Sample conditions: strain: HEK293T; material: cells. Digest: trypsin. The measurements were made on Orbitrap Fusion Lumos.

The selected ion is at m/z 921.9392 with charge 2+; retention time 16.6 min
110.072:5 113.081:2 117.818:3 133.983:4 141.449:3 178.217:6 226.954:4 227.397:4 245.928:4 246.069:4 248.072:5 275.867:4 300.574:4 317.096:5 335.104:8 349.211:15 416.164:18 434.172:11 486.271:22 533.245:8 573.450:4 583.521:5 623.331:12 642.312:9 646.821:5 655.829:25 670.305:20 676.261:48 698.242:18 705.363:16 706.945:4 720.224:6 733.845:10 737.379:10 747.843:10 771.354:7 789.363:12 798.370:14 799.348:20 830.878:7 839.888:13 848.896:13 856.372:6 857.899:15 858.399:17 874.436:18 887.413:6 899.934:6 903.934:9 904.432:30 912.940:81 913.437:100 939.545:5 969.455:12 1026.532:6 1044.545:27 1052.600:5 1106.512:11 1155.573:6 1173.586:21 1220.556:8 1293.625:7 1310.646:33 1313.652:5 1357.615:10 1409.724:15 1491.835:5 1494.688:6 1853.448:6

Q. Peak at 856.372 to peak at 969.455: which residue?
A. They sit 113.083 apart, and that matches leucine or isoleucine (L/I) (residue mass 113.084).

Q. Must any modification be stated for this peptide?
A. Yep: carbamidomethylation on C2.

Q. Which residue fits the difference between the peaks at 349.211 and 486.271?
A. The observed gap, 137.060, agrees with the residue mass of histidine (H), 137.059.

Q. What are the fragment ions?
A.
ion	m/z
y3	349.21
y4	486.27
y5	623.33
y6	737.38
y7	874.44
y9	1044.55
y10	1173.59
y11	1310.65
y11++	655.83
y12	1409.72
y12++	705.36
b2	248.07
b3	335.10
b4	434.17
b5	533.25
b6	670.31
b7	799.35
b8	856.37
b9	969.46
b10	1106.51
b11	1220.56
b12	1357.62
b13	1494.69
b13++	747.84
b14++	798.37
b15++	848.90
y9-H2O	1026.53
y10-H2O	1155.57
y11-NH3	1293.63
y11-H2O++	646.82
b3-H2O	317.10
b4-H2O	416.16
b14-H2O++	789.36
b15-H2O++	839.89
a6	642.31
a7	771.35
precursor-H2O++	912.94
precursor-NH3++	913.44
imm. H	110.07

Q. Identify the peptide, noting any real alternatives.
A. SC(+57.02)SVVHEGLHNHHTTK (99%)

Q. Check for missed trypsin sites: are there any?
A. Missed cleavages: none.

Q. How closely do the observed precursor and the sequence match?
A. A theoretical m/z of 921.9368 puts the error at +2.6 ppm.